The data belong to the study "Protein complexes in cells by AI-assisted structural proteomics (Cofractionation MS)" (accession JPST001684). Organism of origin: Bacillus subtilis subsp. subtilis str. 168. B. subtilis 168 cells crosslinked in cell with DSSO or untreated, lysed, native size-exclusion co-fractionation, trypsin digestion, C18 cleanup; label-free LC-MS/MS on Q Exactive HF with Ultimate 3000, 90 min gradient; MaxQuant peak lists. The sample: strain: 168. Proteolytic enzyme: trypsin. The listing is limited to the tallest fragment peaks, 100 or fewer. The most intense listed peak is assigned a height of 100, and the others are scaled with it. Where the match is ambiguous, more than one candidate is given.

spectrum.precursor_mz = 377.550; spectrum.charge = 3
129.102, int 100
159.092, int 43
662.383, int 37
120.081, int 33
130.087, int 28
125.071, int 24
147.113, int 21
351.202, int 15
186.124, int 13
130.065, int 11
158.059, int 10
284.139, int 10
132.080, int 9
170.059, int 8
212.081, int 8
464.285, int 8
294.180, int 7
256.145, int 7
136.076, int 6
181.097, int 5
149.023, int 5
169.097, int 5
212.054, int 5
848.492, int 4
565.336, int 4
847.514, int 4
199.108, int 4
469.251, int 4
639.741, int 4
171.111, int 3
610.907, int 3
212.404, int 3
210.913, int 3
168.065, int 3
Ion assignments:
m/z 129.10: y1-H2O
m/z 159.09: imm(W)
m/z 662.38: y6
m/z 120.08: imm(F)
m/z 130.09: y1-NH3
m/z 147.11: y1
m/z 351.20: y3
m/z 186.12: internal GK
m/z 284.14: b2
m/z 464.29: y4
m/z 294.18: y2
m/z 256.15: a2
m/z 181.10: internal PT-H2O
m/z 565.34: y5
m/z 847.51: y8
m/z 199.11: internal PT
m/z 469.25: b4
m/z 171.11: internal LG
Candidate: PWGKPTLGFK, probability 0.99
Modified residues: none
Molecular formula: C56H83N13O12
Matched intensity: 76%
Cleavages seen: 7 of 9
Protein match: Large ribosomal subunit protein uL2 (rplB, P42919)
Taxon: Bacillus subtilis
Observed mass: 1129.628 Da
Order not fixed by the main ion series: P1-W2, G3-K4